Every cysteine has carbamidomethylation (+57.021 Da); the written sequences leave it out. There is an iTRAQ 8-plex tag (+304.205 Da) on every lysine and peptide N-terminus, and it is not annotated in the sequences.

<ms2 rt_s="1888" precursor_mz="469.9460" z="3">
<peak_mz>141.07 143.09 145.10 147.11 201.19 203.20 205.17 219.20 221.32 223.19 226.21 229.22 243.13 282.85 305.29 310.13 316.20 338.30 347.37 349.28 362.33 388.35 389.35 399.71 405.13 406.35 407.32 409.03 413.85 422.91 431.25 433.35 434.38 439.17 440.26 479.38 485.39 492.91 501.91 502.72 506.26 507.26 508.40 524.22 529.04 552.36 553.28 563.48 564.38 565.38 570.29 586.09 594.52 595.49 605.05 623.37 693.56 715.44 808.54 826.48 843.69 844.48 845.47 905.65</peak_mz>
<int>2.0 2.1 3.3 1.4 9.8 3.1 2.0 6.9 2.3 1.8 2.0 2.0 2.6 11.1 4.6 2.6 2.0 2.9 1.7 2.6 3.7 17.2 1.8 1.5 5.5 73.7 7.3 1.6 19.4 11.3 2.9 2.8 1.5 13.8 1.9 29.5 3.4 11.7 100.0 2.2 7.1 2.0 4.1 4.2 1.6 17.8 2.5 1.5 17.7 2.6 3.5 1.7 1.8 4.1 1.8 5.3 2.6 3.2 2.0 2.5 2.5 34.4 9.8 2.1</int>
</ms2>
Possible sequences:
1. TPPDEIK	very strong, 99%
Molecular formula: C49[13C]14H106N14[15N]2O19; Precursor error: -4.9 ppm; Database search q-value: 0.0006; Measured neutral mass: 1406.816 Da; Order not fixed by the main ion series: none
Assigned peaks: {"501.91": "y6++", "406.35": "b1", "844.48": "b5", "479.38": "b6++", "413.85": "b5-H2O++", "564.38": "y2", "492.91": "y6-H2O++", "422.91": "b5++", "282.85": "y2++", "845.47": "b5 M+1", "407.32": "b1 M+1", "485.39": "b2-H2O", "715.44": "b4", "433.35": "y1-H2O", "565.38": "y2 M+1", "693.56": "y3", "826.48": "b5-H2O", "905.65": "y5", "808.54": "y4"}

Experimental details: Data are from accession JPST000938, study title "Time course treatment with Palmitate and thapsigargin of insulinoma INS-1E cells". Species: Rattus rattus. Sample conditions: material: INS-1E insulinoma cells; strain: INS-1E. Protease: trypsin. Note that the data were acquired on LTQ Orbitrap Velos with CID fragmentation. Fragment m/z values are accurate only to about 0.5.